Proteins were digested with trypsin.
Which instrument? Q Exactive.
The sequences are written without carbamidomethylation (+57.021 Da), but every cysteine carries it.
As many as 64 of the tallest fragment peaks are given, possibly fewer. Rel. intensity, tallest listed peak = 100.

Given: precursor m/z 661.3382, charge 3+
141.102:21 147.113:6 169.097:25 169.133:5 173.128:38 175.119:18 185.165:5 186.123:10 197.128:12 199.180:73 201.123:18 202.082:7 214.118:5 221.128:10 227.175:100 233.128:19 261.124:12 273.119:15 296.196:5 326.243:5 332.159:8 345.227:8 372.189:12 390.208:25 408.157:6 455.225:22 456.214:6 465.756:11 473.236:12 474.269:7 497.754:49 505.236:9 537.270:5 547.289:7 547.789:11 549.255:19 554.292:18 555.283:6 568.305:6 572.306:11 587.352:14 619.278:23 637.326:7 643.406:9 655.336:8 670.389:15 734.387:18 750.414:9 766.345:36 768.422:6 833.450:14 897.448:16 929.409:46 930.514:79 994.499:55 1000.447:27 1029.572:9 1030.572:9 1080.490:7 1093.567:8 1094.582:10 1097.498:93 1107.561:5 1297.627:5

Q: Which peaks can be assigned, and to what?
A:
y1 +R	175.119
y3 +SQ	390.208
y4 +D	505.236
y5 +N	619.278
y6 +F	766.345
y7 +Y	929.409
y8 +A	1000.447
y9 +P	1097.498
y9++	549.255
y11 +TV	1297.627
b2 +TV	201.123
b5 +SNA	473.236
b6 +V	572.306
b5-H2O	455.225
b6-H2O	554.292
b8-H2O	768.422
a2	173.128
parent-H2O+++	655.336
int. SNA	273.119
int. PAY	332.159
int. VSNA	372.189

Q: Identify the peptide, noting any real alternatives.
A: TVSNAVITVPAYFNDSQR - 0.99
Another precursor seems to contribute: LLVPYM(ox)LEAVR (2+, m/z 660.37): b2 227.175, b3 326.243, y3 345.227, y4 474.269, y5 587.352, y6 734.387, y7 897.448, y8 994.499, y9 1093.567